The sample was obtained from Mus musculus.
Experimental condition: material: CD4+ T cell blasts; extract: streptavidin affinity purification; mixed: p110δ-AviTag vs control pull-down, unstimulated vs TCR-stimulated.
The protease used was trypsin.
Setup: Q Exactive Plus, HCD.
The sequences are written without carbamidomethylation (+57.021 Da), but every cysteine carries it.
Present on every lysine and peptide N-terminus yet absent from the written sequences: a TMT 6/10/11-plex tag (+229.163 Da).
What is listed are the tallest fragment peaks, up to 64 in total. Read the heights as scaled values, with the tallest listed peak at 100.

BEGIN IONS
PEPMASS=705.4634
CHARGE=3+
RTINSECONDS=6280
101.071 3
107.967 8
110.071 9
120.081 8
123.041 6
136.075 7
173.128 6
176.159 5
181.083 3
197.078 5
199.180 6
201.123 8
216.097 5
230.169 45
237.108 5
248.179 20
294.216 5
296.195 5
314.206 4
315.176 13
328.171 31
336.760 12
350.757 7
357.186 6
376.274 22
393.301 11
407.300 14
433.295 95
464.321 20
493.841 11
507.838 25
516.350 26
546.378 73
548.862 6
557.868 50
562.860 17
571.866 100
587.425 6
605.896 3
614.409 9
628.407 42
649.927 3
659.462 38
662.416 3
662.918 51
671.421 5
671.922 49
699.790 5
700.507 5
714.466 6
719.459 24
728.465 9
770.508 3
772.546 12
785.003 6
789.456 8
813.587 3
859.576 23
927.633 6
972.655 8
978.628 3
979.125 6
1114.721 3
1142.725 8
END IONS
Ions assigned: y1 +K = 376.274 | y2 +G = 433.295 | y3 +I = 546.378 | y4 +L = 659.462 | y5 +L = 772.546 | y6 +S = 859.576 | y7 +I = 972.655 | b1 +K = 587.425 | b1++ = 294.216 | b2 +L = 700.507 | b2++ = 350.757 | b3 +I = 813.587 | b3++ = 407.300 | b4 +N = 927.633 | b4++ = 464.321 | b5++ +S = 507.838 | b6 +Q = 1142.725 | b6++ = 571.866 | b7++ +I = 628.407 | b8++ +S = 671.922 | b9++ +L = 728.465 | b10++ +L = 785.003 | b6-H2O++ = 562.860 | b8-H2O++ = 662.918 | b9-H2O++ = 719.459 | precursor-NH3+++ = 699.790 | internal-IS-CO = 173.128 | internal-IS = 201.123 | internal-SQ = 216.097 | internal-ISL-H2O = 296.195 | internal-ISL = 314.206 | imm(Q) = 101.071 | cleaved tag = 230.169
Putative peptide: KLINSQISLLIGK
P(correct): 0.99
Monoisotopic mass: 2113.3807 Da
Cleavages seen: 12 of 12
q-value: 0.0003
Species: Mus musculus
Observed mass: 2113.368 Da
Order taken from the database: none